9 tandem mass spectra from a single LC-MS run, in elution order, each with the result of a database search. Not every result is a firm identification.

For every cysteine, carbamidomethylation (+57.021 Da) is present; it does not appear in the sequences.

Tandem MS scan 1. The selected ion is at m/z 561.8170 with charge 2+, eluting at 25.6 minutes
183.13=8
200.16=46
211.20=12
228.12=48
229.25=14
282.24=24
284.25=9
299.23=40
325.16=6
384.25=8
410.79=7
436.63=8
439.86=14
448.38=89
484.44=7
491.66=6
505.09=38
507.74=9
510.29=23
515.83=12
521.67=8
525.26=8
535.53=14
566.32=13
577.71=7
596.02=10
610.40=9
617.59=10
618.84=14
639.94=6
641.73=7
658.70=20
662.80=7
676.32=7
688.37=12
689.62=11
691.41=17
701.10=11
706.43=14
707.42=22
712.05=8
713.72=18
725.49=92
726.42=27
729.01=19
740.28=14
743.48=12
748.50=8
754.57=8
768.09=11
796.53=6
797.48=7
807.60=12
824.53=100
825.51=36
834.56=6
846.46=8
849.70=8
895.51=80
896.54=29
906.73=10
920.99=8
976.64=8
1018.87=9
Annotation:
y2 +HK 284.25
y5 +QVV 610.40
y6 +S[Formyl] 725.49
y7 +V 824.53
y8 +A 895.51
y8^2 448.38
y9^2 +L 505.09
b2 +NL 228.12
b3 +A 299.23
b7 740.28
b9 +VH 976.64
y6-18 707.42
b2-17 211.20
b3-17 282.24
a2 200.16
y6 M+1 726.42
y7 M+1 825.51
y8 M+1 896.54
First choice: NLAVS[Formyl]QVVHK
Match confidence: probable
Alternative assignments: none in contention
Mods: formylation on S5; Calculated monoisotopic mass: 1121.6193 Da; Cleavages seen: 8 of 9; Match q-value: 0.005; Precursor neutral mass: 1121.619 Da; Residues the ladder does not order: Q6-V7

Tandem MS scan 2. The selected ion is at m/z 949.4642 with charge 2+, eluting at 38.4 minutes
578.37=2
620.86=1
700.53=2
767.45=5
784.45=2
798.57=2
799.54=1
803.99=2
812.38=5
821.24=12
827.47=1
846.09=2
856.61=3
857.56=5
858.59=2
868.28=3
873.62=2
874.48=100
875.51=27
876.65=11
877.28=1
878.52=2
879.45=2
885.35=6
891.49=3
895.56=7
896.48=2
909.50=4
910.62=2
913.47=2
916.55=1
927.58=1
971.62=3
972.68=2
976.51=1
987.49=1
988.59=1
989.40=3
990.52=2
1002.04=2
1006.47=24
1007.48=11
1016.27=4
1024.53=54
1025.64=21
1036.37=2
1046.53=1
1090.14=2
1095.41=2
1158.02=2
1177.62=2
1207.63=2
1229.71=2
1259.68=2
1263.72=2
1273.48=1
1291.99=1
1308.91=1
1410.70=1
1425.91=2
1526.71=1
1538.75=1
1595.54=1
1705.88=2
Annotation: no assignments
First choice: no confident match
Precursor neutral mass: 1896.914 Da

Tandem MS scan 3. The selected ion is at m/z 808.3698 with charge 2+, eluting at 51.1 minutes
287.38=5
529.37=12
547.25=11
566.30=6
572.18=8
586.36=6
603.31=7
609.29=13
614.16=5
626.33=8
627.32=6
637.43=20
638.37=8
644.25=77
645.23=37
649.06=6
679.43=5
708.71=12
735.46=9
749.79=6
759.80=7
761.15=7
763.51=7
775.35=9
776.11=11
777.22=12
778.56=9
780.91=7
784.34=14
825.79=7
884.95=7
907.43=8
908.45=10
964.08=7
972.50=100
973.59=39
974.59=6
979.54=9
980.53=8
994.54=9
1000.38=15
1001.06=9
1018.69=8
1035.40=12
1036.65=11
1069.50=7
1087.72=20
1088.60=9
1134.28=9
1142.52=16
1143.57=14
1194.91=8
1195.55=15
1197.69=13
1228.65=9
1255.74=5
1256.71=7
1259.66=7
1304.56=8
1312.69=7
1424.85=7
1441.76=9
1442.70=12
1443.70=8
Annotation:
y5 637.43
y6 +F 784.34
y8 +ST 972.50
y9 +D 1087.72
b4 529.37
b5 +D 644.25
b8 +STF 979.54
b9 +Y 1142.52
b10 +L 1255.74
b11 +G 1312.69
b12 +E 1441.76
y9-18 1069.50
y12-17 1442.70
b5-18 626.33
b12-17 1424.85
y5 M+1 638.37
b5 M+1 645.23
y8 M+1 973.59
y9 M+1 1088.60
b9 M+1 1143.57
y12-17 M+1 1443.70
First choice: RQS[Formyl]EDSTFYLGER
Match confidence: uncertain
Alternative assignments: [Formyl]-RQSEDSTFYLGER, uncertain
Precursor neutral mass: 1614.725 Da

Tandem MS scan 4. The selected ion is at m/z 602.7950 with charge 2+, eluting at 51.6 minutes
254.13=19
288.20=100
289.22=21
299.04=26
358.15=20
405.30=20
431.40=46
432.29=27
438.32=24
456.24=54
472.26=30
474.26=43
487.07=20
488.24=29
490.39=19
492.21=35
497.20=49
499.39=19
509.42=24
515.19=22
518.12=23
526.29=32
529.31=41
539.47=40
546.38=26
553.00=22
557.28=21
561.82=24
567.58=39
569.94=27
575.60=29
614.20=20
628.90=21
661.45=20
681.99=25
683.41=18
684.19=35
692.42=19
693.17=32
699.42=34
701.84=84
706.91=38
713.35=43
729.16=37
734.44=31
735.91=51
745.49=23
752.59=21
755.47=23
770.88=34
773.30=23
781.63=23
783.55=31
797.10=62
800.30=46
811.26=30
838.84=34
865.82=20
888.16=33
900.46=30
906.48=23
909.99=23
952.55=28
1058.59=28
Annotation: no assignments
First choice: unknown
Precursor neutral mass: 1203.575 Da

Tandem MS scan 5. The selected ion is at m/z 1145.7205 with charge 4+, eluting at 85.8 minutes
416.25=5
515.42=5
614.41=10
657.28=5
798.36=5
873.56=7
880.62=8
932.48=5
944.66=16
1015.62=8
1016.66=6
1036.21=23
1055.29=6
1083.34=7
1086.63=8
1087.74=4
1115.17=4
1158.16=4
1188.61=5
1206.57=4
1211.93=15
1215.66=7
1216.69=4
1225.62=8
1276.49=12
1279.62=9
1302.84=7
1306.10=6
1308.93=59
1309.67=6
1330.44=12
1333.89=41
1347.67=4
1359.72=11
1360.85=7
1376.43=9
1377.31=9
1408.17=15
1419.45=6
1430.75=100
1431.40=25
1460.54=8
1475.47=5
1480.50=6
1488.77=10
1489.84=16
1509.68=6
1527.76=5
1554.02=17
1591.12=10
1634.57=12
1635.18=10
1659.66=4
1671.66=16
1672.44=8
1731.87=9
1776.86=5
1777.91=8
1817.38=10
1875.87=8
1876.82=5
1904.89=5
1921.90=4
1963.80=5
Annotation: no assignments
First choice: no reliable match
Precursor neutral mass: 4578.853 Da

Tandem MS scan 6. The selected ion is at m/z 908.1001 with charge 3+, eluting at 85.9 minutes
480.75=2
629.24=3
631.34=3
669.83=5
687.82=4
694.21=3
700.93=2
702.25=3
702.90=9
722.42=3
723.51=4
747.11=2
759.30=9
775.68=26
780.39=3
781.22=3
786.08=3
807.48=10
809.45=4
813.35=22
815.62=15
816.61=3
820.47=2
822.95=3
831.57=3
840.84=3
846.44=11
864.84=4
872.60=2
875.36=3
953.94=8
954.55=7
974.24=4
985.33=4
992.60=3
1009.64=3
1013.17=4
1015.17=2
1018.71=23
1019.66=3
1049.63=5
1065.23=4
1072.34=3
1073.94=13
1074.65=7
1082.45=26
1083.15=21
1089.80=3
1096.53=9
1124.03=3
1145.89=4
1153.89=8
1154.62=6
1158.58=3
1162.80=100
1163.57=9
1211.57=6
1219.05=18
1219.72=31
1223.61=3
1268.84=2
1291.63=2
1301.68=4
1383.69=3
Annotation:
y7 831.57
y13^2 759.30
y14^2 +L 815.62
y16^2 +NY 953.94
y17^2 +E 1018.71
y18^2 +Q 1082.45
y19^2 +C 1162.80
y19^3 775.68
y20^2 +L 1219.05
y21^2 +V 1268.84
y21^3 846.44
b11-18 1301.68
y7-18 or y20^3 813.35
y18-17^2 or y18-18^2 1073.94
First choice: VSVLCQENYLIQEGEEITCKD[Dehydrated]GR
Match confidence: uncertain
Alternative assignments: VSVLCQENYLIQEGEEIT[Dehydrated]CKDGR, outside chance
Precursor neutral mass: 2721.278 Da

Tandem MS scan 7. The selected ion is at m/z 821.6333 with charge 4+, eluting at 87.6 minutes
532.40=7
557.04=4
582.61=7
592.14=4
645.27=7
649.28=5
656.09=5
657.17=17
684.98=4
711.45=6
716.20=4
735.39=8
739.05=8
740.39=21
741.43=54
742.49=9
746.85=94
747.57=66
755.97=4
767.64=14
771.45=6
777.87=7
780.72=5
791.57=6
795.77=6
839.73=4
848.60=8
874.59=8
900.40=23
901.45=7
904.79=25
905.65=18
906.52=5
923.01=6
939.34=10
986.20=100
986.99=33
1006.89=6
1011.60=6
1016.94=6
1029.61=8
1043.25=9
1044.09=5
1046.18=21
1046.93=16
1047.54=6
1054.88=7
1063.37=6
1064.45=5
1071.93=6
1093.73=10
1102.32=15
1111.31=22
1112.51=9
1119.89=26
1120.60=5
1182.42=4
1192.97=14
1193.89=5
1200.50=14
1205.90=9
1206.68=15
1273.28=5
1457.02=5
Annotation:
y6 740.39
y7 +C 900.40
y8 +Y 1063.37
y8^2 532.40
y15^2 904.79
y16^2 +Y 986.20
y19^2 +PGL 1119.89
y19^3 746.85
y21^2 +N[Deamidated]G 1205.90
y25^3 939.34
b7 716.20
b13 1200.50
b15^2 +LY 739.05
b22^2 1111.31
b23^2 +Y 1192.97
b13-18 1182.42
b22-18^2 1102.32
y7 M+1 901.45
First choice: SLGPNSCSAN[Deamidated]GPGLYLIHGPNLYCYSDVEK
Match confidence: favoured
Alternative assignments: none in contention
Precursor neutral mass: 3282.504 Da

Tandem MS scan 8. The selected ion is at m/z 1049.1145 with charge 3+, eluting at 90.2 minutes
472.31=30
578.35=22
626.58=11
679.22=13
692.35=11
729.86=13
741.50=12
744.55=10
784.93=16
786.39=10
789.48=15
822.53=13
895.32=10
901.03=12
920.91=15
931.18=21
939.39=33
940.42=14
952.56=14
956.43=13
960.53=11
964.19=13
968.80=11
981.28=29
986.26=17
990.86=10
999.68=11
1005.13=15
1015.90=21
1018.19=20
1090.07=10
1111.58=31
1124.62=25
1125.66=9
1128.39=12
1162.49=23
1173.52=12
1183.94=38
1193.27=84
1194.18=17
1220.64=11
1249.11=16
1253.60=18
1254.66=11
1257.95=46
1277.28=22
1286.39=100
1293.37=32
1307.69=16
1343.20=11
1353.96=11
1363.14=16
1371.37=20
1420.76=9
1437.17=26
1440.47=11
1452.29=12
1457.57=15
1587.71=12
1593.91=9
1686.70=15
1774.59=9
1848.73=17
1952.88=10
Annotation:
y12^2 729.86
y13 +E 1587.71
y15^2 +CL 931.18
y16^2 +T 981.28
y18^2 +TC 1111.58
y19^2 +Y 1193.27
y20^2 +E 1257.95
y21^2 +G 1286.39
y22^2 +L 1343.20
y20-18^2 1249.11
First choice: CKDGLGEYTCTCLEGFEGKN[Deamidated]CELFTR
Match confidence: favoured
Alternative assignments: none in contention
Precursor neutral mass: 3144.322 Da

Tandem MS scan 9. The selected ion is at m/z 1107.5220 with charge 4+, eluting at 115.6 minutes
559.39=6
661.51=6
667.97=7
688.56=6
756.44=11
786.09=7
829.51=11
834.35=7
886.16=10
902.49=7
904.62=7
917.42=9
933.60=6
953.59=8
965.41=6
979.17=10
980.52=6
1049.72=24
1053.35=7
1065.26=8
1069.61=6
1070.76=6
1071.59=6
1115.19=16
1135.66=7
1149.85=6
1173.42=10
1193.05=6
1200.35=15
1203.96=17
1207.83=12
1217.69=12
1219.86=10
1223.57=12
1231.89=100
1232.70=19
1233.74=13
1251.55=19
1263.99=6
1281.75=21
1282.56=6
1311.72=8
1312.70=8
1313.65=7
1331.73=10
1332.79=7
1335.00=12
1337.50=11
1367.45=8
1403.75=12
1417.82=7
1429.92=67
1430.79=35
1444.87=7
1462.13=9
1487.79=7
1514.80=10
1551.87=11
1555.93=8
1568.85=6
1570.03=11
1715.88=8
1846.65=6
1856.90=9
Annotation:
y6 688.56
y10 1207.83
y19^2 1115.19
y21^2 +YA 1231.89
y22^2 +V 1281.75
y25^2 +PLS 1429.92
b13 1335.00
b15 +SF 1568.85
b14-18 1403.75
b15-17 1551.87
b26-18^2 1311.72
First choice: CGPPPPIDNGDITSFPLSVYAPASSVEYQCQN[Deamidated]LYQLEGNK
Match confidence: outside chance
Alternative assignments: CGPPPPIDNGDITSFPLSVYAPASSVEYQCQNLYQLEGN[Deamidated]K, outside chance; CGPPPPIDNGDITSFPLSVYAPASSVEYQCQNLYQLEGNK at M+1, outside chance; CGPPPPIDNGDITSFPLSVYAPASSVEYQCQ[Deamidated]NLYQLEGNK, outside chance
Precursor neutral mass: 4426.059 Da

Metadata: The origin of the sample is Homo sapiens. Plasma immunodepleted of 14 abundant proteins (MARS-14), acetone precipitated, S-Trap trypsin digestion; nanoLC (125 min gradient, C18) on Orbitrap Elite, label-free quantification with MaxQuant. Experimental condition: material: blood plasma, immunodepleted of 14 abundant proteins. Digestion: trypsin. Instrument and fragmentation method: LTQ Orbitrap Elite, CID. Fragment m/z values are accurate only to about 0.5.